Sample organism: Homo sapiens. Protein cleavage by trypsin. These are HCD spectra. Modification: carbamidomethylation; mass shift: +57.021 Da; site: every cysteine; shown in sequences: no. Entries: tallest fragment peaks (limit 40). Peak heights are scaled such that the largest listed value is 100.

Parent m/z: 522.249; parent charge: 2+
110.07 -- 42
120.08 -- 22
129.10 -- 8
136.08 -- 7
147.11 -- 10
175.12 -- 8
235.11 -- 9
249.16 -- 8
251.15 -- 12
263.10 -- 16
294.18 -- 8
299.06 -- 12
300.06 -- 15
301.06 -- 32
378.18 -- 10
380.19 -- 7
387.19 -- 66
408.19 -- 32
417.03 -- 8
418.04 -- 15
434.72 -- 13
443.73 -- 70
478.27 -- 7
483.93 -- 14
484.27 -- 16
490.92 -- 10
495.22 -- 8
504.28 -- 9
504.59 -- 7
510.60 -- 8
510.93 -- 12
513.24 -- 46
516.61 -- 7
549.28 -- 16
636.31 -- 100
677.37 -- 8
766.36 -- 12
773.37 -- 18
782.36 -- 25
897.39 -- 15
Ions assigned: imm(H) (110.07) | y1 (175.12) | LH internal (251.15) | y6-H2O++ (378.18) | a3 (380.19) | y6++ (387.19) | b3 (408.19) | y7-H2O++ (434.72) | y7++ (443.73) | b4 (495.22) | precursor-H2O++ (513.24) | y4 (549.28) | y5 (636.31) | y6 (773.37)
Ranked matches:
1. (ac)-DLHSTWSR 0.99
Calculated mass: 1042.4832 Da | Intensity explained: 58% | Protein: Protein FAM234B (FAM234B, A2RU67) | Protein positions: 131-138 | Precursor neutral mass: 1042.483 Da | Residues whose order the peaks leave open: T5-S7